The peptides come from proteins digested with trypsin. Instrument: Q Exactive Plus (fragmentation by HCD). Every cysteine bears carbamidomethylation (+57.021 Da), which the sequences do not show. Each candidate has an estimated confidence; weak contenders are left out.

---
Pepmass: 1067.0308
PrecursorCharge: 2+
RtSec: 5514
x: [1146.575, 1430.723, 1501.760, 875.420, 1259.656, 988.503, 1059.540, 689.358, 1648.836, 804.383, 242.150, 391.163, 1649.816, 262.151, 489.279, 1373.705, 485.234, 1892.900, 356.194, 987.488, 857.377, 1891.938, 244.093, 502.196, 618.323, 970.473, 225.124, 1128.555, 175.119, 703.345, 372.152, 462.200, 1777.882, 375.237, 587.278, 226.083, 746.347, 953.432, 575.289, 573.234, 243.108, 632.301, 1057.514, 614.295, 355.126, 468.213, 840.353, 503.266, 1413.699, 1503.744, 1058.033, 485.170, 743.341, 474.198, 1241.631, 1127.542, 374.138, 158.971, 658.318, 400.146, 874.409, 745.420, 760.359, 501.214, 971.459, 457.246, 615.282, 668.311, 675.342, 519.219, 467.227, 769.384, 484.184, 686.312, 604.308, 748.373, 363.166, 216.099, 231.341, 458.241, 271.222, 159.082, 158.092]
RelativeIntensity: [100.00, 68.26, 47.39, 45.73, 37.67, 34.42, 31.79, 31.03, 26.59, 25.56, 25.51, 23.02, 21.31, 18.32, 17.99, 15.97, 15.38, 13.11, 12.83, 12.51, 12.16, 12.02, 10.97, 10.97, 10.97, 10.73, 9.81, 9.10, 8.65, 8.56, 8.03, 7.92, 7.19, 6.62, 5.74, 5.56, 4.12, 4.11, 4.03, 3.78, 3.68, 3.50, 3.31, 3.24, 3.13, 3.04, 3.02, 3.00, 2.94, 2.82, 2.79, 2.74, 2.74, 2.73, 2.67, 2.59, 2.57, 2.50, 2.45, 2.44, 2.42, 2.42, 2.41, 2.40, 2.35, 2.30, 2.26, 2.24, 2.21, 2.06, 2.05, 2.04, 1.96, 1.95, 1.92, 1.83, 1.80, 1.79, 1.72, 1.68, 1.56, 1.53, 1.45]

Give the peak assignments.
y1 at 175.119, y2 at 262.151, y3 at 375.237, y4 at 489.279, y5 at 618.323, y6 at 689.358, y7 at 804.383, y8 at 875.420, y9 at 988.503, y10 at 1059.540, y11 at 1146.575, y12 at 1259.656, y13 at 1373.705, y14 at 1430.723, y15 at 1501.760, y16 at 1648.836, y17 at 1777.882, y18 at 1891.938, b2 at 242.150, b3 at 356.194, b4 at 485.234, b5 at 632.301, b6 at 703.345, b7 at 760.359, b8 at 874.409, b9 at 987.488, y1-NH3 at 158.092, y11-H2O at 1128.555, y14-NH3 at 1413.699, b2-NH3 at 225.124, b4-H2O at 467.227, b4-NH3 at 468.213, b5-H2O at 614.295, b5-NH3 at 615.282, b6-NH3 at 686.312, b7-NH3 at 743.341, b8-NH3 at 857.377, b9-NH3 at 970.473, b11-H2O at 1127.542, b12-NH3 at 1241.631, a5 at 604.308, a6 at 675.342, p-H2O++ at 1058.033, internal-NE-CO at 216.099, internal-NE-H2O at 226.083, internal-QN at 243.108, internal-NE at 244.093, internal-QNE at 372.152, internal-NEF at 391.163, internal-NEFA at 462.200, internal-QNEF at 519.219

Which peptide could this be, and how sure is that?
LQNEFAGNISALADAENISR (99%)